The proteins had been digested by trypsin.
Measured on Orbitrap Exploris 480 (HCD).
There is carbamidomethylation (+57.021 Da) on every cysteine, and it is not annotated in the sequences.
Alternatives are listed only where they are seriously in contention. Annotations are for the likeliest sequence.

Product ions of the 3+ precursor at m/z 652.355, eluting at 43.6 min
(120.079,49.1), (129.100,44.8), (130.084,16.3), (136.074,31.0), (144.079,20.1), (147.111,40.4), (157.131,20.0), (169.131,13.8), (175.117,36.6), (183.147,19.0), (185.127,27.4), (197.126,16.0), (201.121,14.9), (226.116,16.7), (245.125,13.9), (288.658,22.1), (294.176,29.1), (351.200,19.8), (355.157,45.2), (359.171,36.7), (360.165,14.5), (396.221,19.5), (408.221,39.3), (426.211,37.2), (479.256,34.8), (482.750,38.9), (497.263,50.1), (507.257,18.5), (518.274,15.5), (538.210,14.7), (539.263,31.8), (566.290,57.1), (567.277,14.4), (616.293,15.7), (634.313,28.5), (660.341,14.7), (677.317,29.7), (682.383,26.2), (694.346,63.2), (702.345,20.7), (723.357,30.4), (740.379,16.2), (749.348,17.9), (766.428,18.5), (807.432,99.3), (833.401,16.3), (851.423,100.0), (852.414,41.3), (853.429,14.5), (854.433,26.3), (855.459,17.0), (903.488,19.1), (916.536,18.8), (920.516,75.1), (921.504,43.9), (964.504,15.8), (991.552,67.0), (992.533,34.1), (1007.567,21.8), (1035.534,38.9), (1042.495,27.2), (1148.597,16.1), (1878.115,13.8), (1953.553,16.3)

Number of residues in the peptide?
Its length is 18 residues.

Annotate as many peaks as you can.
120.079 [F immonium]; 129.100 [y1-H2O]; 130.084 [y1-NH3]; 147.111 [y1]; 157.131 [int. IA-CO]; 185.127 [int. IA]; 226.116 [b2]; 294.176 [y2]; 351.200 [y3]; 355.157 [int. PEQ]; 396.221 [b4]; 479.256 [y4]; 497.263 [b5]; 566.290 [y5]; 677.317 [y6-NH3]; 694.346 [y6]; 723.357 [b7]; 807.432 [y7]; 833.401 [b8-H2O]; 851.423 [b8]; 903.488 [y8-NH3]; 920.516 [y8]; 964.504 [b9]; 991.552 [y9]; 1035.534 [b10]

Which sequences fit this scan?
PQGLTPEQIALLQSQGFK
Confidence: 99%

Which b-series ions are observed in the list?
b2, b4, b5, b7, b8, b9 and b10.

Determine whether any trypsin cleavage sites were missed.
No missed sites.